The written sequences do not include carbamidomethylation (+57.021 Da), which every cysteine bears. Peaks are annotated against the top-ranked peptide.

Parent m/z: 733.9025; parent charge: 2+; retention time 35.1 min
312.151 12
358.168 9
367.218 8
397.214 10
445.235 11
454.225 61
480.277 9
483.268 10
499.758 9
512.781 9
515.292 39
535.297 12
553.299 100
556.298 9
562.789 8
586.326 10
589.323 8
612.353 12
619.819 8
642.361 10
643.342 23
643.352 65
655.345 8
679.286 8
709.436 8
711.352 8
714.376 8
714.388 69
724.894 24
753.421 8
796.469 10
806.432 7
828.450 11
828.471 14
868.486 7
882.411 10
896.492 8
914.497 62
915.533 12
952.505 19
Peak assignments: b5 454.225, y5 515.292, b6-H2O 535.297, b6 553.299, y6 586.326, y13^2 612.353, y7 643.352, y8 714.388, parent-H2O^2 724.894, b8 753.421, b9-H2O 806.432, y10-H2O 896.492, y10 914.497, b11 952.505
Possible sequences:
1. ADGPLVSLAGAPATAR: 90%
PTMs: none; Elemental formula: C63H107N19O21; Theoretical neutral mass: 1465.7889 Da; Precursor error: +1.1 ppm; Explained intensity: 66%; Cleavages seen: 7 of 15; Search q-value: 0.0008; Stretches of unproven order: A1-G3, P4-L5, S7-L8, P12-R16

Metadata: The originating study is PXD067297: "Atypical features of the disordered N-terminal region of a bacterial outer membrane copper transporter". The sample was obtained from Caulobacter vibrioides NA1000. Experimental condition: strain: NA1000; medium: PYE. Digestion: trypsin. Spectrometer: timsTOF Pro.